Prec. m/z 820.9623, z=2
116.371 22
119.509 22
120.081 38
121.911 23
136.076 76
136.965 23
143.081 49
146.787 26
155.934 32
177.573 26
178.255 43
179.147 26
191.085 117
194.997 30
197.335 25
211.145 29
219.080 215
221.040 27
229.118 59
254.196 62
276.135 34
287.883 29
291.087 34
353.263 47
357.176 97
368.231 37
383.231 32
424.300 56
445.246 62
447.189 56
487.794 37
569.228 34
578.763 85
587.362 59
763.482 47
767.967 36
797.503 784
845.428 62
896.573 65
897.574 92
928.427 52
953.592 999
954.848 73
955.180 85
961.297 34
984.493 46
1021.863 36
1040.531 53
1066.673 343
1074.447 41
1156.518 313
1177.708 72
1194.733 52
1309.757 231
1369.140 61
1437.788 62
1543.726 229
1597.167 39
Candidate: SMLDQLGVPLYAVVK(+8.01)
Chance of being right: 0.99
Modifications: a heavy SILAC label on K15
Precursor mass error: +0.1 ppm
Bonds covered: 11 of 14
Protein match: Peroxiredoxin-like 2A (PRXL2A, Q9BRX8)
Order taken from the database: S1-M2, P9-L10, V14-K15
Interpreted peaks: 254.20 y(2) +VK(+8.01), 353.26 y(3) +V, 424.30 y(4) +A, 587.36 y(5) +Y, 797.50 y(7) +PL, 896.57 y(8) +V, 953.59 y(9) +G, 1066.67 y(10) +L, 1194.73 y(11) +Q, 1309.76 y(12) +D, 219.08 b(2) +SM, 447.19 b(4) +LD, 1177.71 y(11)-NH3, 191.09 a(2), 211.15 PL internal, 229.12 LD internal, 357.18 LDQ internal, 445.25 PLYA internal, 136.08 immonium Y

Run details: Species sampled: Homo sapiens. The sample: strain: Jurkat T cells with heavy-labelled Raji B cells; material: PD-1-OST affinity-purified complexes from cell lysate; extract: Strep-Tactin affinity purification. Proteolysis: trypsin. The measurements were made on Orbitrap Fusion Lumos. The peak lists were processed by MaxQuant, which moves fragments of known charge to their 1+ m/z.